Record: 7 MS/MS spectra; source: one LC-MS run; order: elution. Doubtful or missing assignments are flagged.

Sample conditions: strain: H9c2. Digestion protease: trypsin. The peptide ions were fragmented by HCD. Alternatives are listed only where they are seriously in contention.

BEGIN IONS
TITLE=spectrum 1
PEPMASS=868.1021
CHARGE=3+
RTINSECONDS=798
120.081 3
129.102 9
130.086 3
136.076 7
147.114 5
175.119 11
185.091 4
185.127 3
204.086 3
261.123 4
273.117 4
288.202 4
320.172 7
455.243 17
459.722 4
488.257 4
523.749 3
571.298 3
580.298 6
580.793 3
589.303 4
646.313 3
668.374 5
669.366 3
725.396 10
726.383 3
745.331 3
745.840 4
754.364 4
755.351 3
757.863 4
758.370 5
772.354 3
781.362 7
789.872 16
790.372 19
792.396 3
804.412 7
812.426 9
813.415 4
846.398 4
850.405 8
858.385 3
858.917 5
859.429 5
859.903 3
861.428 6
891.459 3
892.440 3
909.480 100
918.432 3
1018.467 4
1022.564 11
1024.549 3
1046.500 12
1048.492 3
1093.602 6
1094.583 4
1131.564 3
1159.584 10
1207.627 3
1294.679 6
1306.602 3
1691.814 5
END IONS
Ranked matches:
  RYPATGTNGQLM(ox)SNALPSGPGPELR selected as M+2 (0.99)
Elemental formula: C110H178N34O37S
Ions assigned: 136.076 (immonium Y), 175.119 (y1), 185.091 (PS internal), 185.127 (AL internal), 261.123 (YP internal), 273.117 (GTN internal), 288.202 (y2), 320.172 (b2), 455.243 (y9 2+), 459.722 (b9 2+), 488.257 (b4), 523.749 (b10 2+), 571.298 (b5-H2O), 580.298 (b11 2+), 589.303 (b5), 668.374 (y6), 725.396 (y7), 745.840 (b14-NH3 2+), 754.364 (b14 2+), 781.362 (b15-NH3 2+), 789.872 (b15 2+), 790.372 (b15 2+ M+1), 812.426 (y8), 846.398 (b16 2+), 861.428 (b8), 891.459 (y9-H2O), 892.440 (y9-NH3), 909.480 (y9), 918.432 (b9), 1022.564 (y10), 1046.500 (b10), 1048.492 (y21-NH3 2+), 1093.602 (y11), 1159.584 (b11), 1207.627 (y12), 1294.679 (y13), 1306.602 (b12), 1691.814 (b16)

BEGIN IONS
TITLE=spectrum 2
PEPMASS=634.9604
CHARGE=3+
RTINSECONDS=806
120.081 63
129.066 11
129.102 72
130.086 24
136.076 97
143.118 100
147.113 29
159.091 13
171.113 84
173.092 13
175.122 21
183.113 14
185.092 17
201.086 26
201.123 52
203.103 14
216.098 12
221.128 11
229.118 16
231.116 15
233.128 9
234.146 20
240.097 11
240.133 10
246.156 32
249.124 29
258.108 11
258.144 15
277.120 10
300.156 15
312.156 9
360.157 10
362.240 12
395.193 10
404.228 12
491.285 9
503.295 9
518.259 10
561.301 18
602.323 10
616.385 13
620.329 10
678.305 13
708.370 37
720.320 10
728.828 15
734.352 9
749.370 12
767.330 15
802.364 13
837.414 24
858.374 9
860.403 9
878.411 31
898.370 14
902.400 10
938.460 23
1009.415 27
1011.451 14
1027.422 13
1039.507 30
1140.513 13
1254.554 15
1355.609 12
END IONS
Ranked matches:
  VAEFTTDLM(ox)EEEEKSK selected as M+1 (0.99)
Elemental formula: C80H128N18O33S
Ions assigned: 120.081 (immonium F), 129.102 (y1-H2O), 130.086 (y1-NH3), 143.118 (a2), 147.113 (y1), 171.113 (b2), 234.146 (y2), 300.156 (b3), 362.240 (y3), 491.285 (y4), 620.329 (y5), 749.370 (y6), 860.403 (y7-H2O), 878.411 (y7)

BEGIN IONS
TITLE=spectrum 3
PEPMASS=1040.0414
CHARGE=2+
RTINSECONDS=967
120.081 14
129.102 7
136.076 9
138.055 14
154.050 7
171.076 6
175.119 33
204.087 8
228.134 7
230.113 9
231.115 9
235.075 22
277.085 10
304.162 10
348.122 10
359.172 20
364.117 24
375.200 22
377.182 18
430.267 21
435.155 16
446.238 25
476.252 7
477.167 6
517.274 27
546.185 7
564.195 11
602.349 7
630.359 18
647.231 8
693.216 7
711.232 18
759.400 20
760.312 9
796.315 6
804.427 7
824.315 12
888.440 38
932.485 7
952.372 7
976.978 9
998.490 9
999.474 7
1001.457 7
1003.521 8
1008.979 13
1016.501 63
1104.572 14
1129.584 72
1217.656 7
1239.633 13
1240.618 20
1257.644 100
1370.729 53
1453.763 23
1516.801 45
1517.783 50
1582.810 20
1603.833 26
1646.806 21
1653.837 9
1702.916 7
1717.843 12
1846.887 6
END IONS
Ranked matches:
  FTQVSPTTLTAQW(ox)TAPSVK (0.90)
Elemental formula: C94H147N23O30
Ions assigned: 120.081 (immonium F), 129.102 (y1-H2O), 231.115 (b2-H2O), 359.172 (b3-H2O), 377.182 (b3), 430.267 (y4), 476.252 (b4), 602.349 (y6), 804.427 (y7), 932.485 (y8), 1003.521 (y9), 1104.572 (y10), 1129.584 (b11-H2O), 1217.656 (y11), 1257.644 (b12-H2O), 1516.801 (y14), 1603.833 (y15), 1702.916 (y16)

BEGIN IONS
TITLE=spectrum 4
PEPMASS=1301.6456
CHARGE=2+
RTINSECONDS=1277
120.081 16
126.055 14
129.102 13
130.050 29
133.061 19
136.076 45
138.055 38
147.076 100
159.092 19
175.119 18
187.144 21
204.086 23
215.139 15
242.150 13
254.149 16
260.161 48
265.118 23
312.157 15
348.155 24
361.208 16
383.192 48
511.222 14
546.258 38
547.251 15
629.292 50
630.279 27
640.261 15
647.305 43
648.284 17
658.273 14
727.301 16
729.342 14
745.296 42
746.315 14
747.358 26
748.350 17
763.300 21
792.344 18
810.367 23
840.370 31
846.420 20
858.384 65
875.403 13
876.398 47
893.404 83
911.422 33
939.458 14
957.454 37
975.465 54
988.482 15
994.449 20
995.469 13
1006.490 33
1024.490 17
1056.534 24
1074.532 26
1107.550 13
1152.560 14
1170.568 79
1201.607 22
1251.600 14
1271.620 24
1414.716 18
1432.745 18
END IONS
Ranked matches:
  EVTSDSGSIVVSGLTPGVEYTYTIQ (0.90)
Elemental formula: C114H180N26O43 | Termini: one end was not made by the enzyme
Ions assigned: 130.050 (y1-NH3), 136.076 (immonium Y), 147.076 (y1), 187.144 (LT-CO internal), 215.139 (LT internal), 242.150 (y2-H2O), 254.149 (PGV internal), 260.161 (y2), 265.118 (YT internal), 312.157 (b3-H2O), 361.208 (y3), 383.192 (PGVE internal), 546.258 (PGVEY internal), 647.305 (PGVEYT internal), 658.273 (b7-H2O), 745.296 (b8-H2O), 858.384 (b9-H2O), 876.398 (b9), 957.454 (b10-H2O), 975.465 (b10), 1056.534 (b11-H2O), 1074.532 (b11), 1152.560 (y10-H2O), 1170.568 (y10), 1271.620 (y11), 1414.716 (b15-H2O)

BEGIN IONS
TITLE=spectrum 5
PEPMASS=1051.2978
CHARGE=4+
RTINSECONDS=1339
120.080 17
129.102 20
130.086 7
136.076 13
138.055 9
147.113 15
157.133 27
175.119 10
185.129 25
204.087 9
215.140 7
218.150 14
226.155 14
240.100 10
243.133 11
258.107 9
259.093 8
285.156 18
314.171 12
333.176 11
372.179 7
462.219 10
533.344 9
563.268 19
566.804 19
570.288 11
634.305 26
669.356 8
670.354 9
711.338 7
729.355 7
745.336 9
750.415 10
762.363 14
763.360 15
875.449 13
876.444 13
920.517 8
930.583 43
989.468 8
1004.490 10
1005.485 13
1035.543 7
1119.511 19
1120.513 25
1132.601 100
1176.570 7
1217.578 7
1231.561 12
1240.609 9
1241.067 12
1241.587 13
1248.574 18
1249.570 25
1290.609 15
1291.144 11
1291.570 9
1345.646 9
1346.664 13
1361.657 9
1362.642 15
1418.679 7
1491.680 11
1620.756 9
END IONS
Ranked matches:
  GLNLPKPPIPPQVEEEYYTIAEFQTTIPDGISFQAGLK selected as M+1 (0.35)
  GLNLPKPPIPPQVEEEYYTIAEFQ(deam)TTIPDGISFQAGLK (0.15)
  GLNLPKPPIPPQ(deam)VEEEYYTIAEFQTTIPDGISFQAGLK (0.05)
Ions assigned, assuming the first: 120.080 (immonium F), 129.102 (y1-H2O), 130.086 (y1-NH3), 136.076 (immonium Y), 147.113 (y1), 285.156 (b3), 314.171 (IAE internal), 533.344 (PKPPI internal), 566.804 (y11 2+), 750.415 (y7), 920.517 (y9), 930.583 (b9), 1035.543 (y10), 1132.601 (y11)

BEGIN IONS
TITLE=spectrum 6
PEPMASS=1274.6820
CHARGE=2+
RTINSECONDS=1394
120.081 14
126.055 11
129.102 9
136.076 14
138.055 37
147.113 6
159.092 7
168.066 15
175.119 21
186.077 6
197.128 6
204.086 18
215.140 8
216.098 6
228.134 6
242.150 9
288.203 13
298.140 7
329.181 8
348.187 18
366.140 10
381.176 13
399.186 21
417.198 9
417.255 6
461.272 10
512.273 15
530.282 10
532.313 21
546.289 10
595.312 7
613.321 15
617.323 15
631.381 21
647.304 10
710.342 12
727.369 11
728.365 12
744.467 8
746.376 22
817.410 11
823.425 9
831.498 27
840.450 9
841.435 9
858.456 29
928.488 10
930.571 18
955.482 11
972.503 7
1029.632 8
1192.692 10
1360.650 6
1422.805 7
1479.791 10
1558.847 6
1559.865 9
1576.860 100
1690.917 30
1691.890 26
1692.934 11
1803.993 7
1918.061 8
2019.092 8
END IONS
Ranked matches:
  N(deam)SITLTNLNPGTEYVVSIVALNSK (0.98)
Elemental formula: C112H186N28O39
Ions assigned: 129.102 (y1-H2O), 136.076 (immonium Y), 147.113 (y1), 197.128 (IT-H2O internal), 215.140 (IT internal), 216.098 (TN internal), 228.134 (NL internal), 298.140 (b3-H2O), 329.181 (LTN internal), 348.187 (y3), 399.186 (b4-H2O), 417.198 (b4), 461.272 (y4), 512.273 (b5-H2O), 530.282 (b5), 532.313 (y5), 613.321 (b6-H2O), 631.381 (y6), 647.304 (PGTEYV internal), 727.369 (b7-H2O), 744.467 (y7), 831.498 (y8), 840.450 (b8-H2O), 841.435 (b8-NH3), 858.456 (b8), 930.571 (y9), 955.482 (b9-NH3), 972.503 (b9), 1029.632 (y10), 1192.692 (y11), 1422.805 (y13), 1479.791 (y14), 1558.847 (y15-H2O), 1576.860 (y15), 1690.917 (y16), 1803.993 (y17), 1918.061 (y18), 2019.092 (y19)

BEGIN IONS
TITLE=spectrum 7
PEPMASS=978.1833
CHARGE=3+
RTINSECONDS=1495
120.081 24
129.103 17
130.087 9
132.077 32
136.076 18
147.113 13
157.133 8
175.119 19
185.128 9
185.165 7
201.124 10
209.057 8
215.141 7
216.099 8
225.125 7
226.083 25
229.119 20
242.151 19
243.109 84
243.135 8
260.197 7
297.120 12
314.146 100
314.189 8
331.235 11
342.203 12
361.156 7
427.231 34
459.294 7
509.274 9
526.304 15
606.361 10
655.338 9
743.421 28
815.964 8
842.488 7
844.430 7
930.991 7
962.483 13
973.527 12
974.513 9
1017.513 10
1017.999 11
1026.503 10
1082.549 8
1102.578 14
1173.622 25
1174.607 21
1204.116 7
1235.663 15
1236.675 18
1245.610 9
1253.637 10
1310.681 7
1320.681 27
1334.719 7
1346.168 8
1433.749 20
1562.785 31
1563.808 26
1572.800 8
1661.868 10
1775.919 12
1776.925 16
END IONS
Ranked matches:
  NQALVELLQM(ox)NVELFAEMVHFQALK selected as M+1 (0.50)
  NQALVELLQM(ox)N(deam)VELFAEMVHFQALK (0.30)
  NQALVELLQ(deam)M(ox)NVELFAEMVHFQALK (0.20)
The extra dalton could be deamidation or an isotope peak.
Ions assigned, assuming the first: 120.081 (immonium F), 129.103 (y1-H2O), 130.087 (y1-NH3), 147.113 (y1), 157.133 (AL-CO internal), 185.128 (AL internal), 201.124 (VE-CO internal), 215.141 (EL-CO internal), 225.125 (EL-H2O internal), 226.083 (b2-NH3), 229.119 (VE internal), 242.151 (LQ internal), 243.109 (b2), 243.135 (EL internal), 260.197 (y2), 297.120 (b3-NH3), 314.146 (b3), 331.235 (y3), 342.203 (LVE internal), 361.156 (M(ox)NV internal), 427.231 (b4), 459.294 (y4), 509.274 (b5-NH3), 526.304 (b5), 606.361 (y5), 655.338 (b6), 743.421 (y6), 842.488 (y7), 973.527 (y8), 1082.549 (y18 2+), 1102.578 (y9), 1173.622 (y10), 1253.637 (b11-NH3), 1320.681 (y11), 1433.749 (y12), 1562.785 (y13), 1661.868 (y14), 1775.919 (y15), 1776.925 (y15 M+1)